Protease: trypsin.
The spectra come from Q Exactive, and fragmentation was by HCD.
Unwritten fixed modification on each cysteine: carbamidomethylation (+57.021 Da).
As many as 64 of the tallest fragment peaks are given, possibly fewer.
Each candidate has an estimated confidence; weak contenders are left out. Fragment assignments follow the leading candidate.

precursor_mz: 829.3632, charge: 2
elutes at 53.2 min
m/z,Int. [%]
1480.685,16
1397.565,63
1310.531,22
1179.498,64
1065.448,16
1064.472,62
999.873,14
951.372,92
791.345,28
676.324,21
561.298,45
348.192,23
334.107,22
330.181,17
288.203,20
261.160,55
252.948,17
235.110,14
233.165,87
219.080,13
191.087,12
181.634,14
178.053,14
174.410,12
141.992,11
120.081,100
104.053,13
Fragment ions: 288.203 is y2+, 561.298 is y5+, 676.324 is y6+, 791.345 is y7+, 951.372 is y8+, 1064.472 is y9+, 1179.498 is y10+, 1310.531 is y11+, 1397.565 is y12+, 261.160 is b2+, 348.192 is b3+, 330.181 is b3-H2O+, 233.165 is a2+, 219.080 is int SM, 334.107 is int SMD, 104.053 is immonium M, 120.081 is immonium F
Peptide call: LFSMDLCDDSGEIR
Estimated confidence: 99%
Also possible: none
Modifications: only the fixed ones | Formula: C68H108N18O26S2 | Monoisotopic mass: 1656.7124 Da | Precursor error: -0.3 ppm | Intensity explained: 84% | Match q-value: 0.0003 | Neutral mass: 1656.712 Da | Residues the ladder does not order: L1-F2, S10-E12, I13-R14